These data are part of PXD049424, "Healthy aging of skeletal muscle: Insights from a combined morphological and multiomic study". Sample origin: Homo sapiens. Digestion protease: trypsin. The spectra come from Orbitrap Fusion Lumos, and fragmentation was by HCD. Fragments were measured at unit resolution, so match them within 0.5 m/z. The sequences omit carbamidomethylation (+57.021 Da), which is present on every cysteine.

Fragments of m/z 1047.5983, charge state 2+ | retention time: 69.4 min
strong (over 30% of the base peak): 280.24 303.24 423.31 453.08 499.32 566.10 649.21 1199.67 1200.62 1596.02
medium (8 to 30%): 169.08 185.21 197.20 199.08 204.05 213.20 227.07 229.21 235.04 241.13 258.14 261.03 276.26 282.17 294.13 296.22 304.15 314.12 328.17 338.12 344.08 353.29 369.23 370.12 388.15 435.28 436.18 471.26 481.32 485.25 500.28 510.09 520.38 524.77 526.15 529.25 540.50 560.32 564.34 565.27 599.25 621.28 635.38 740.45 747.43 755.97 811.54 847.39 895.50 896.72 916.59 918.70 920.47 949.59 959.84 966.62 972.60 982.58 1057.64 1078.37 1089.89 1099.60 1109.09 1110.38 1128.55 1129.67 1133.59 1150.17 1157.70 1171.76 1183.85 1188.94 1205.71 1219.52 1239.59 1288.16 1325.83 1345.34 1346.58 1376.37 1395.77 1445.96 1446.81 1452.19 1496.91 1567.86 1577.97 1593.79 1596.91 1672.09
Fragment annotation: 204.05 -> y2; 303.24 -> y3; 499.32 -> y5; 895.50 -> y9; 966.62 -> y10; 1445.96 -> y15; 1672.09 -> y17; 294.13 -> b3; 423.31 -> b4; 520.38 -> b5; 649.21 -> b6; 847.39 -> b8; 1057.64 -> b10; 1128.55 -> b11; 1199.67 -> b12; 1395.77 -> b14; 1496.91 -> b15; 1596.02 -> b16; 481.32 -> y5-18; 949.59 -> y10-17; 276.26 -> b3-18; 1577.97 -> b16-18; 621.28 -> a6; 916.59 -> a9; 500.28 -> y5 isotope; 1129.67 -> b11 isotope; 1200.62 -> b12 isotope; 1446.81 -> y15 isotope; 1596.91 -> b16 isotope
Matches:
#1 PPVEPEPTPIAAPVTVPVVGK (0.99)
Calculated monoisotopic mass: 2093.1772 Da
Mass error: +2.3 ppm
Intensity explained: 40%
Bonds covered: 13 of 20
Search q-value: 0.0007
Taxon: Homo sapiens
Specificity: one end was not made by the enzyme